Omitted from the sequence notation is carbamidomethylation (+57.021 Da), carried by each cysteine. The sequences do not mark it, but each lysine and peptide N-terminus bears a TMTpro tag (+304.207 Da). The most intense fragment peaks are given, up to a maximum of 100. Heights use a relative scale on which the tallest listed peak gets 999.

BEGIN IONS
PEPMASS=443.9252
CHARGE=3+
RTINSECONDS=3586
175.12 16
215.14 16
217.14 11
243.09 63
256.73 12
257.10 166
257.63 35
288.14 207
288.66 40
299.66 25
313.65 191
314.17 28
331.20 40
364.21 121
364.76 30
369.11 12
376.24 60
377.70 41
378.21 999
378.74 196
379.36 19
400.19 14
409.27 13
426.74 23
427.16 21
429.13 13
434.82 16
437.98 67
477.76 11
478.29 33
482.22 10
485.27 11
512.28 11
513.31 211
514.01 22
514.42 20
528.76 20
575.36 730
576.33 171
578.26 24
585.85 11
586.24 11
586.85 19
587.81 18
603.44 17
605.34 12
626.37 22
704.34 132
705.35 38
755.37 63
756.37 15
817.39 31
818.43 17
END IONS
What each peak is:
331.20: y3
478.29: y4
575.36: y5
288.14: y5 2+
704.34: y6
817.39: y7
376.24: b1
513.31: b2
626.37: b3
313.65: b3 2+
755.37: b4
378.21: b4 2+
426.74: b5 2+
578.26: b8 2+
257.10: b2 2+ or y2-NH3
576.33: y5 M+1
705.35: y6 M+1
756.37: b4 M+1
818.43: y7 M+1
Possible identities:
1) AHLEPFGVR (99%)
Modifications: only the fixed ones | Calculated mass: 1328.7526 Da | Share of listed intensity explained: 76% | Bond coverage: 7 of 8 | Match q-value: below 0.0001 | Source protein: Histone acetyltransferase HPA2-related acetyltransferase (KY5_1381c, A0A291Q3X0) | Position in protein: 98-106 | Taxon: Streptomyces formicae | Measured neutral mass: 1328.754 Da | Stretches of unproven order: G7-V8

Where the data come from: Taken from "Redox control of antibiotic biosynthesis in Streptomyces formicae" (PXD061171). The material is from Streptomyces formicae. Sample details: material: whole-cell biomass; medium: SFM agar; time: 5 days growth. The digestion used trypsin. Acquired on Orbitrap Eclipse with CID. Expect fragment mass errors of up to 0.5 m/z.